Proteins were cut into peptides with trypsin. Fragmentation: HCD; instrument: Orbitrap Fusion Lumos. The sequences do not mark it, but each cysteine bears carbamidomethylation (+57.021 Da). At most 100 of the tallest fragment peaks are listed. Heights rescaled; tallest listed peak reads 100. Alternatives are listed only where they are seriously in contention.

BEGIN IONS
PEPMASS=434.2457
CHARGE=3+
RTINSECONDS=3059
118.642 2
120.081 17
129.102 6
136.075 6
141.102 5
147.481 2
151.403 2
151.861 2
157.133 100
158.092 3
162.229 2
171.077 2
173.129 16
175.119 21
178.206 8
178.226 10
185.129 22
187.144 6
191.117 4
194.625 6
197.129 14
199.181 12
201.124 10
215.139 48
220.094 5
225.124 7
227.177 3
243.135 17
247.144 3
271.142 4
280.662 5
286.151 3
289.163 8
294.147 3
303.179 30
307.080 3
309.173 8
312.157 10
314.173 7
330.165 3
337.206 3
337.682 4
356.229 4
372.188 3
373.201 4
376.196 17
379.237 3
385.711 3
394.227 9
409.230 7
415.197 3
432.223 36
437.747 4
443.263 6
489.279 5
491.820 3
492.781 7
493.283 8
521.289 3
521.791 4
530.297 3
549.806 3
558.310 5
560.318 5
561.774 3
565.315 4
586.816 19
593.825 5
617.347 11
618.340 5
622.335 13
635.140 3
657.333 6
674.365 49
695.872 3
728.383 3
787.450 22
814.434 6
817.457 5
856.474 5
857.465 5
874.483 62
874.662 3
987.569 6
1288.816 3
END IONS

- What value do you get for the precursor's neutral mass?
  M = (m/z − 1.00728) × 3 = 1299.715 Da.

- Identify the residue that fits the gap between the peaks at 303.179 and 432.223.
  The residue mass of glutamate (E) is 129.043, which matches the gap of 129.044.

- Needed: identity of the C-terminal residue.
  It is arginine (R).

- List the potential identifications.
  AIELSLK(gg)EQR
Match confidence: secure

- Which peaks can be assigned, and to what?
  157.133	a2
874.483	y6
674.365	y4
215.139	int. IE-CO
432.223	y3
303.179	y2
185.129	b2
787.450	y5
175.119	y1
243.135	int. IE
173.129	int. LS-CO
201.124	int. LS
394.227	y5^2
225.124	int. IE-H2O
314.173	b3
657.333	y4-NH3
987.569	y7
443.263	int. SLK(gg)
857.465	y6-NH3
856.474	y6-H2O
337.682	y4^2
437.747	y6^2
356.229	int. LK(gg)
372.188	int. K(gg)E
549.806	y8-H2O^2
415.197	y3-NH3
158.092	y1-NH3
286.151	y2-NH3
385.711	y5-NH3^2

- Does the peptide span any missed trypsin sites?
  None.